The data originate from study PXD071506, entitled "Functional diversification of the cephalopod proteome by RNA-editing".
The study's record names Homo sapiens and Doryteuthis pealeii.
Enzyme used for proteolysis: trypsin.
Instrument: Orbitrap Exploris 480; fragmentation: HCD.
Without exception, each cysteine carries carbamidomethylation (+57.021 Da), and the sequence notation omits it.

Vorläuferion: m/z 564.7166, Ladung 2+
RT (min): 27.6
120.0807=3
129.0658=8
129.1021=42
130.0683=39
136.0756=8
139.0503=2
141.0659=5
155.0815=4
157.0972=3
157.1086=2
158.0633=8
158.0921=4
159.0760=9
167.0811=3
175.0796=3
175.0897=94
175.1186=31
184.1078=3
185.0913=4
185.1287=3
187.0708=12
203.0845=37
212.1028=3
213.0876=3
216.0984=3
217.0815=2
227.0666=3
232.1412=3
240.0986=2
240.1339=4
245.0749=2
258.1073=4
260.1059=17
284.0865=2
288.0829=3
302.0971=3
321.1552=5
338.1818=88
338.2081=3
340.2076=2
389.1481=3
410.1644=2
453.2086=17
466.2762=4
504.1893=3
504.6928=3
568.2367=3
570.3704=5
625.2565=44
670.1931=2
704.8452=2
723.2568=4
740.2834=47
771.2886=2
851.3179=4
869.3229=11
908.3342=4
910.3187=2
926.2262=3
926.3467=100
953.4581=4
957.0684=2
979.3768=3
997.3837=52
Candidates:
1) MAGEDGDDYR	very strong
Molecular formula: C44H65N13O20S; Share of listed intensity explained: 78%; Cleavages seen: 9 of 9; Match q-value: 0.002; From protein: HCN channel protein (A0A0U2UTV7); Protein positions: 671-680; Precursor neutral mass: 1127.419 Da
Identified fragments: 175.1186 -> y1+, 338.1818 -> y2+, 453.2086 -> y3+, 568.2367 -> y4+, 625.2565 -> y5+, 740.2834 -> y6+, 869.3229 -> y7+, 926.3467 -> y8+, 997.3837 -> y9+, 203.0845 -> b2+, 260.1059 -> b3+, 389.1481 -> b4+, 157.1086 -> y1-H2O+, 158.0921 -> y1-NH3+, 321.1552 -> y2-NH3+, 723.2568 -> y6-NH3+, 851.3179 -> y7-H2O+, 908.3342 -> y8-H2O+, 979.3768 -> y9-H2O+, 175.0897 -> a2+, 129.0658 -> internal-AG, 159.0760 -> internal-GE-CO, 187.0708 -> internal-GE, 217.0815 -> internal-ED-CO, 227.0666 -> internal-ED-H2O, 240.0986 -> internal-AGE-H2O, 245.0749 -> internal-ED, 258.1073 -> internal-AGE, 284.0865 -> internal-GED-H2O, 288.0829 -> internal-DGD, 302.0971 -> internal-GED, 136.0756 -> imm. Y